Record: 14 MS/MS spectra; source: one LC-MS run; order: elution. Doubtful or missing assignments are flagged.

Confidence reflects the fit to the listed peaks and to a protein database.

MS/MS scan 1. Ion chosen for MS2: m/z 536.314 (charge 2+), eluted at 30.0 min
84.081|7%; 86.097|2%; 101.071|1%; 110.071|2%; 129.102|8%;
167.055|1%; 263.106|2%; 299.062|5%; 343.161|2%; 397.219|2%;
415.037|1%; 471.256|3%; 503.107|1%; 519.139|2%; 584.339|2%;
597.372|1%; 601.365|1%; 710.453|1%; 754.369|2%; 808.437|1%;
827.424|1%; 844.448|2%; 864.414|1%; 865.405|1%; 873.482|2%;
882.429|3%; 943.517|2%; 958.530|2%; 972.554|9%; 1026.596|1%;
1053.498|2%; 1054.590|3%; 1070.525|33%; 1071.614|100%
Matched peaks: no ion series assigned
Leading candidate: no peptide assigned

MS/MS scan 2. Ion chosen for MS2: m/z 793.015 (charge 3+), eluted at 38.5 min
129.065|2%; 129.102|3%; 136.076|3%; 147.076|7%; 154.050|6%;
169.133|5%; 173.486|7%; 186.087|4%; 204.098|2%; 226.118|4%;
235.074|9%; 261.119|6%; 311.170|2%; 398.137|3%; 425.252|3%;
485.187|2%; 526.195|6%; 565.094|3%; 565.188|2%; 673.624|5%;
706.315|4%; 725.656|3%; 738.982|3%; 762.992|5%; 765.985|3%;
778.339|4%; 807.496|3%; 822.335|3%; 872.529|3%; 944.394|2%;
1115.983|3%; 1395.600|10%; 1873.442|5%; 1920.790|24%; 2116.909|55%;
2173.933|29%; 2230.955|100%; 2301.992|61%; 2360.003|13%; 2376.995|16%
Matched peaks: y2 +AG at 147.076, y3 +G at 204.098, y4 +G at 261.119, y15^2 at 778.339, b2 +SM(ox) at 235.074, b3 +Y at 398.137, b4 +Q at 526.195, b16 at 1920.790, b18 +PV at 2116.909, b19 +G at 2173.933, b20 +G at 2230.955, b20^2 at 1115.983, b21 +A at 2301.992, y2-H2O at 129.065, y3-H2O at 186.087, int. QP at 226.118, int. PVGG at 311.170, int. PQAK at 425.252, int. PEEE at 485.187, imm Y at 136.076
Leading candidate: SM(ox)YQPQAKPEEEQENDPVGGAG
P(correct): 90%

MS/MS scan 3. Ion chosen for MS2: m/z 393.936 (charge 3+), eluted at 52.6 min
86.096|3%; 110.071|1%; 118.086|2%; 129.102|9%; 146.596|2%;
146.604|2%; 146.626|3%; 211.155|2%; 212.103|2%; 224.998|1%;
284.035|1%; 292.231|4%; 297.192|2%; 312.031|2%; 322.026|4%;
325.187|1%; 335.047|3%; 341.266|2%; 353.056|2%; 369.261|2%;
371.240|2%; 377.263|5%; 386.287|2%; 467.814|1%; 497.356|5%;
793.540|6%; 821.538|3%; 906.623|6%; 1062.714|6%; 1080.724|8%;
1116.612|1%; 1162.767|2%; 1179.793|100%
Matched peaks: y1 +V at 118.086, b3 +RVL at 369.261, b4 +K at 497.356, b8 at 821.538, b9^2 +L at 467.814, b10 +K at 1062.714, a3 at 341.266, a8 at 793.540, precursor at 1179.793, imm L/I at 86.096
Leading candidate: RVLKPGGLLKV
P(correct): 90%

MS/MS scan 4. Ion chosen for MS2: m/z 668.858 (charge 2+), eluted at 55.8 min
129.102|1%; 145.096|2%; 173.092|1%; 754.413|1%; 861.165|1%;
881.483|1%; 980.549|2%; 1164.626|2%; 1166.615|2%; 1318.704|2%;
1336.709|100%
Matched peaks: y10 at 1164.626, b2 +AT at 173.092, a2 at 145.096, precursor at 1336.709
Leading candidate: ATADDKKLQFSL
P(correct): 60%

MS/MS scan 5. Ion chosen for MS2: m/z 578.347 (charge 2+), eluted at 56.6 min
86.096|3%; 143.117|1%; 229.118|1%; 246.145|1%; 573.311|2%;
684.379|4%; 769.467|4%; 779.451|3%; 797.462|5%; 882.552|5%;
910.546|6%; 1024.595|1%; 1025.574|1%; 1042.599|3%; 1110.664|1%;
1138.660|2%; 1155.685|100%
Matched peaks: y2 +NL at 246.145, b6 at 684.379, b7 +L at 797.462, b8 +I at 910.546, b9 +N at 1024.595, y2-NH3 at 229.118, b7-H2O at 779.451, a2 at 143.117, a7 at 769.467, a8 at 882.552, precursor at 1155.685, imm L/I at 86.096
Leading candidate: GLDRNKLINL
P(correct): 85%

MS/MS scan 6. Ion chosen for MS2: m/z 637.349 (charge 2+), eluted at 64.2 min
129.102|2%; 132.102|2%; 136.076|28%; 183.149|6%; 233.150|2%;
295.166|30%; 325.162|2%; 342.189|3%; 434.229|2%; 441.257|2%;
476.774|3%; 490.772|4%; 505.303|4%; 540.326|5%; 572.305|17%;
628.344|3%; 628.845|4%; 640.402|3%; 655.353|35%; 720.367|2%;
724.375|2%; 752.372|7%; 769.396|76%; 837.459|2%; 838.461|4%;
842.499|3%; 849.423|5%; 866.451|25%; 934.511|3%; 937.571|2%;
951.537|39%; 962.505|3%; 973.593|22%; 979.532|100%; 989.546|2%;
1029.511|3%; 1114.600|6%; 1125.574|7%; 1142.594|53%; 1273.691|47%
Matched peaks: y1 +L at 132.102, y2 +Y at 295.166, y4 +PI at 505.303, b3 +GQR at 342.189, b4 +V at 441.257, b5 +V at 540.326, b6 +D at 655.353, b7 +N at 769.396, b8 +P at 866.451, b9 +I at 979.532, b10 +Y at 1142.594, b3-NH3 at 325.162, b7-NH3 at 752.372, b8-NH3 at 849.423, b9-NH3 at 962.505, b10-NH3 at 1125.574, a9 at 951.537, a10 at 1114.600, precursor-H2O^2 at 628.344, precursor at 1273.691, imm Y at 136.076
Leading candidate: GQRVVDNPIYL
P(correct): 99%

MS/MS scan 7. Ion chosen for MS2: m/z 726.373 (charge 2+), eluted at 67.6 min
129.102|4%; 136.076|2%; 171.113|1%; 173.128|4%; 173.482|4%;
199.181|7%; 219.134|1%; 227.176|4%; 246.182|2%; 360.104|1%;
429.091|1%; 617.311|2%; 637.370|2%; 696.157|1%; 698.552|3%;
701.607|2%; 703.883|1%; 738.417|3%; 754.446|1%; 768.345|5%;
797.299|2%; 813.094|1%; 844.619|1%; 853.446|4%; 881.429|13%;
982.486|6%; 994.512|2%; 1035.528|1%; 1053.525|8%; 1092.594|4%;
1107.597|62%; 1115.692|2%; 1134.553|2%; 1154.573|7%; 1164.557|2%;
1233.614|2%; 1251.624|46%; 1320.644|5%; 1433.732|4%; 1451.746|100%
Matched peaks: y2 +SL at 219.134, y5 +YRV at 637.370, y6 +T at 738.417, y7 +D at 853.446, y8 +E at 982.486, y9 +A at 1053.525, y10 +T at 1154.573, y11 +P at 1251.624, b10 at 1134.553, b11 +V at 1233.614, b11^2 at 617.311, b12 +S at 1320.644, a2 at 173.128, precursor at 1451.746, imm Y at 136.076
Leading candidate: SLPTAEDTYRVSL
P(correct): 99%

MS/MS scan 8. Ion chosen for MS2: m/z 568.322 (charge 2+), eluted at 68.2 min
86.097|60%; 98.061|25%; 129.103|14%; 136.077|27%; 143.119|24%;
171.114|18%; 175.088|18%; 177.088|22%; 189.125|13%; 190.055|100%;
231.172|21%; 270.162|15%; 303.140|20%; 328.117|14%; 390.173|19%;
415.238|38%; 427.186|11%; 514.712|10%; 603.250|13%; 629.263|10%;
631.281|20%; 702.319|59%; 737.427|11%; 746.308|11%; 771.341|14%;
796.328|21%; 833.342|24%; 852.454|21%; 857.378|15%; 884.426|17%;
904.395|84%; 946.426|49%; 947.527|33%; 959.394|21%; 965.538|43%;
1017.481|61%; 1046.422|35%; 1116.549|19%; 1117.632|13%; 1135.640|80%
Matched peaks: y2 +GL at 189.125, y7 at 737.427, y8 +D at 852.454, y9 +L at 965.538, b2 +AV at 171.114, b9 at 947.527, a2 at 143.119, precursor at 1135.640, imm L/I at 86.097, imm Y at 136.077
Leading candidate: AVLDTGKYVGL
P(correct): 90%

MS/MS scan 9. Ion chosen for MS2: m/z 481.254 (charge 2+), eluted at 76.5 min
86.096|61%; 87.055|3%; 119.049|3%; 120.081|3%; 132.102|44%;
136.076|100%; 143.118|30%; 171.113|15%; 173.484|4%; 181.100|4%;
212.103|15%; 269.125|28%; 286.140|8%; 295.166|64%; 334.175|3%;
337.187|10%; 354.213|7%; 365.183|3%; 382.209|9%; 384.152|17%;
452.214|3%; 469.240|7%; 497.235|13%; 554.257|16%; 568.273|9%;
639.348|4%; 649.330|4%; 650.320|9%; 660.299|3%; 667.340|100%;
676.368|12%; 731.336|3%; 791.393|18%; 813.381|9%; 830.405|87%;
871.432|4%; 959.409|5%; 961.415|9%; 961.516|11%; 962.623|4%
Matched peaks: y1 +L at 132.102, y2 +Y at 295.166, y6 at 676.368, y7 +D at 791.393, b2 +AV at 171.113, b3 +D at 286.140, b5 +PN at 497.235, b6 +G at 554.257, b7 +I at 667.340, b8 +Y at 830.405, b4-H2O at 365.183, b7-H2O at 649.330, b7-NH3 at 650.320, b8-NH3 at 813.381, a2 at 143.118, a5 at 469.240, a7 at 639.348, int. PN at 212.103, int. PNG at 269.125, int. GIY at 334.175, int. PNGI at 382.209, int. DPNG at 384.152, imm L/I at 86.096, imm N at 87.055, imm Y at 136.076
Leading candidate: AVDPNGIYL
P(correct): 50%
Could also be: AVDPNGLYL (50%)

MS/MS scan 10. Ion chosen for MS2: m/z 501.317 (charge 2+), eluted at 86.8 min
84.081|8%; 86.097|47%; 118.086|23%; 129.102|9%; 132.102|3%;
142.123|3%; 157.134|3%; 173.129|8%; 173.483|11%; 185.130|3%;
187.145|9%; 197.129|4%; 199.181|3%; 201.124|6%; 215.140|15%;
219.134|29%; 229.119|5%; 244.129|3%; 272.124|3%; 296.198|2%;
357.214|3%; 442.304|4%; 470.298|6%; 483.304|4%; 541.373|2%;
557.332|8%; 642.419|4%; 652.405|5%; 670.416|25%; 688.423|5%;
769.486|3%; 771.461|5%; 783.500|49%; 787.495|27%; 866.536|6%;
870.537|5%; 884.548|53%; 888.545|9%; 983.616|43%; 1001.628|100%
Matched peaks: y1 +V at 118.086, y2 +T at 219.134, y6 at 688.423, y7 +V at 787.495, y8 +T at 888.545, b2 +IT at 215.140, b4 +VK at 442.304, b5 +D at 557.332, b6 +L at 670.416, b7 +L at 783.500, b8 +T at 884.548, y2-H2O at 201.124, y7-H2O at 769.486, y8-H2O at 870.537, b2-H2O at 197.129, b3-H2O at 296.198, b6-H2O at 652.405, b8-H2O at 866.536, a2 at 187.145, a6 at 642.419, precursor at 1001.628, int. DL at 229.119, int. KD at 244.129, int. KDL at 357.214, int. KDLL at 470.298, imm K-NH3 at 84.081, imm L/I at 86.097
Leading candidate: ITVKDLLTV
P(correct): 99%

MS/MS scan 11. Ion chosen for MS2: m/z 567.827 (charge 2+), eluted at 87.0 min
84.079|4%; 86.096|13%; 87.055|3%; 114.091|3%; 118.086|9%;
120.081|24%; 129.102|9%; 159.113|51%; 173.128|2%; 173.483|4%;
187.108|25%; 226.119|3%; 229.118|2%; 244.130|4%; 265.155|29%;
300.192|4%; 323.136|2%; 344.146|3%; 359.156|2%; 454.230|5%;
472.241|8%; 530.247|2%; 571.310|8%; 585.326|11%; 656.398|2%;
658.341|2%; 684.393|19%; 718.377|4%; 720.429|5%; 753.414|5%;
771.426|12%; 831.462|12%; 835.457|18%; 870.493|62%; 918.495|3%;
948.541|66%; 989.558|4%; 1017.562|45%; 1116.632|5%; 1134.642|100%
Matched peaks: y1 +V at 118.086, y2 +F at 265.155, y6 at 720.429, y7 +D at 835.457, y8 +L at 948.541, b2 +SV at 187.108, b3 +L at 300.192, b5 +DD at 530.247, b6 +K at 658.341, b7 +L at 771.426, b8 +V at 870.493, b9 +F at 1017.562, b7-H2O at 753.414, a2 at 159.113, precursor at 1134.642, int. LD at 229.118, int. DK at 244.130, int. LDD at 344.146, int. DDK at 359.156, int. LDDK at 472.241, imm K-NH3 at 84.079, imm L/I at 86.096, imm F at 120.081
Leading candidate: SVLDDKLVFV
P(correct): 99%

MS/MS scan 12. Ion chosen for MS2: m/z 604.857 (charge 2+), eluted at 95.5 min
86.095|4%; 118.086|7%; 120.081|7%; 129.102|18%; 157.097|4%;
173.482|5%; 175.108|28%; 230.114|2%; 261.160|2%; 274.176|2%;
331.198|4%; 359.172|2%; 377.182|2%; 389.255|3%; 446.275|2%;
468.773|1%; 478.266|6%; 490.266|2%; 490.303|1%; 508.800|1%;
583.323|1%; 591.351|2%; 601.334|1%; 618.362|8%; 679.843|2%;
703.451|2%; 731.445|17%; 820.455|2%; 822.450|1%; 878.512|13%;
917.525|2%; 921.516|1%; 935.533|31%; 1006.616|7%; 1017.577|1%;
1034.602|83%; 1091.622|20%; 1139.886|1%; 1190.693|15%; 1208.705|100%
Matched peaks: y1 +V at 118.086, y2 +G at 175.108, y3 +V at 274.176, y4 +G at 331.198, y5 +F at 478.266, y6 +I at 591.351, y8 +TQ at 820.455, b3 +KLF at 389.255, b4 +T at 490.303, b5 +Q at 618.362, b6 +I at 731.445, b7 +F at 878.512, b8 +G at 935.533, b9 +V at 1034.602, b10 +G at 1091.622, y2-H2O at 157.097, b5-NH3 at 601.334, b8-H2O at 917.525, b9-NH3 at 1017.577, b9-H2O^2 at 508.800, a6 at 703.451, precursor at 1208.705, int. TQ at 230.114, int. LF at 261.160, int. FTQ-H2O at 359.172, int. FTQ at 377.182, int. LFTQ at 490.266, imm L/I at 86.095, imm F at 120.081
Leading candidate: KLFTQIFGVGV
P(correct): 99%

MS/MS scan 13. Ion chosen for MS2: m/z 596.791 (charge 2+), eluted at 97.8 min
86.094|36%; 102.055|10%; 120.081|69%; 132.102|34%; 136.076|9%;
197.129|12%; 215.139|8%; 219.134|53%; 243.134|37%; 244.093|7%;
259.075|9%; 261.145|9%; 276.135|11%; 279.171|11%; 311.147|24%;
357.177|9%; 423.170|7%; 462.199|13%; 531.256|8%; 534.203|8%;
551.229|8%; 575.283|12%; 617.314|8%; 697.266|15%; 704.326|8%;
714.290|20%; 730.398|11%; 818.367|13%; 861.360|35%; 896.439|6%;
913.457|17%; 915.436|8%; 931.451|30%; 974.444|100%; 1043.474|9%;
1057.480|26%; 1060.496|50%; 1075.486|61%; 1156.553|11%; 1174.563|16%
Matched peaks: y2 +TV at 219.134, b3 +QM(ox)F at 423.170, b4 +Q at 551.229, b5 +Y at 714.290, b6 +F at 861.360, b7 +I at 974.444, b8 +T at 1075.486, b2-NH3 at 259.075, b4-NH3 at 534.203, b5-NH3 at 697.266, b8-H2O at 1057.480, int. IT-H2O at 197.129, int. IT at 215.139, imm L/I at 86.094, imm F at 120.081, imm Y at 136.076
Leading candidate: QM(ox)FQYFITV
P(correct): 99%
Another precursor seems to contribute: GAFGEIENIEL, charge 2, m/z 596.30; its peaks: y1 at 132.102, y2 at 261.145, b3 at 276.135, b5 at 462.199, b6 at 575.283, y5 at 617.314, b7 at 704.326, y6 at 730.398, b8 at 818.367, b9 at 931.451, b10 at 1060.496

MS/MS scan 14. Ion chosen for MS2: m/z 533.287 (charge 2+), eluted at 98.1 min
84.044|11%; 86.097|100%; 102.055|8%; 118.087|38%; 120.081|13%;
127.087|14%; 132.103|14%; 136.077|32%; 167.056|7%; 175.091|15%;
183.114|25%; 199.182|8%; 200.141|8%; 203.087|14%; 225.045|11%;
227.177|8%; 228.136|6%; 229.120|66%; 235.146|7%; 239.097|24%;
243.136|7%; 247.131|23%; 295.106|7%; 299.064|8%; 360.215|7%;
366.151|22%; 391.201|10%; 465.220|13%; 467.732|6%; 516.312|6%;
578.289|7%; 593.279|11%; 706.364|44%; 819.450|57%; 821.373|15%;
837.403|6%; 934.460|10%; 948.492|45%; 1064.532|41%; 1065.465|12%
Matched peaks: y1 +V at 118.087, y2 +E at 247.131, y3 +I at 360.215, b2 +AM at 203.087, b3 +Y at 366.151, b4 +V at 465.220, b5 +Q at 593.279, b6 +L at 706.364, b7 +I at 819.450, b8 +E at 948.492, y2-H2O at 229.120, a2 at 175.091, int. LI-CO at 199.182, int. VQ-CO at 200.141, int. LI at 227.177, int. VQ at 228.136, int. IE at 243.136, int. YVQ at 391.201, imm E-H2O at 84.044, imm L/I at 86.097, imm E at 102.055, imm Y at 136.077
Leading candidate: AMYVQLIEV
P(correct): 99%

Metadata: This sample is of Homo sapiens origin. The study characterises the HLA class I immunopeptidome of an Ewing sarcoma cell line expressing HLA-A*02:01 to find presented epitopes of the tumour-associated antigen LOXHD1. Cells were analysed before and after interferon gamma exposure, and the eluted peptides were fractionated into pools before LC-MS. Sample conditions: run type: fraction series; strain: SK-N-MC expressing HLA-A*02:01; material: cells; health: Ewing sarcoma; treatment: untreated; extract: HLA class I peptides (bb7.2 immunoprecipitation); fraction: 2. Data were acquired on peptides that had not been treated with a protease. Measurements were performed with Orbitrap Fusion as the instrument.